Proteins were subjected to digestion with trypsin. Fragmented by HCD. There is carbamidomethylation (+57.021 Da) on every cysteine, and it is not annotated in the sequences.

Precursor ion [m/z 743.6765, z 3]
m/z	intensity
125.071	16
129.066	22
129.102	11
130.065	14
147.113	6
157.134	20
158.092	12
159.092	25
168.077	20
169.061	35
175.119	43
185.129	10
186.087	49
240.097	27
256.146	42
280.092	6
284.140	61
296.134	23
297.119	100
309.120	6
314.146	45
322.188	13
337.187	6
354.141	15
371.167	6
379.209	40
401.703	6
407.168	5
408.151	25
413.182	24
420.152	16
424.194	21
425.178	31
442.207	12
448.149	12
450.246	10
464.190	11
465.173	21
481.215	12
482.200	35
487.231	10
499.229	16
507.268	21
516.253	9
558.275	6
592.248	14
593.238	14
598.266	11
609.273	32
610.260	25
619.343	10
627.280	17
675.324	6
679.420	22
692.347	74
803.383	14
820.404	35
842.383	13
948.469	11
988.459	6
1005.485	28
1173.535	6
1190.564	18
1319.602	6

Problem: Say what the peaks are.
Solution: 175.12: y1 +R | 322.19: y2 +F | 379.21: y3 +G | 507.27: y4 +Q | 692.35: y6 +GQ | 820.40: y7 +Q | 948.47: y8 +Q | 1005.49: y9 +G | 1190.56: y11 +GQ | 1319.60: y12 +E | 186.09: b2 +QG | 314.15: b3 +Q | 442.21: b4 +Q | 499.23: b5 +G | 627.28: b6 +Q | 675.32: y6-NH3 | 803.38: y7-NH3 | 988.46: y9-NH3 | 1173.54: y11-NH3 | 168.08: b2-H2O | 169.06: b2-NH3 | 296.13: b3-H2O | 297.12: b3-NH3 | 424.19: b4-H2O | 425.18: b4-NH3 | 481.22: b5-H2O | 482.20: b5-NH3 | 609.27: b6-H2O | 610.26: b6-NH3 | 158.09: a2 | 256.15: int. PW-CO | 284.14: int. PW | 371.17: int. GQQG | 413.18: int. PWE | 598.27: int. PWEGQ | 159.09: immonium W

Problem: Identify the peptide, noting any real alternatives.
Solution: {"QGQQGQPWEGQGQQGQQGFR": "99%"}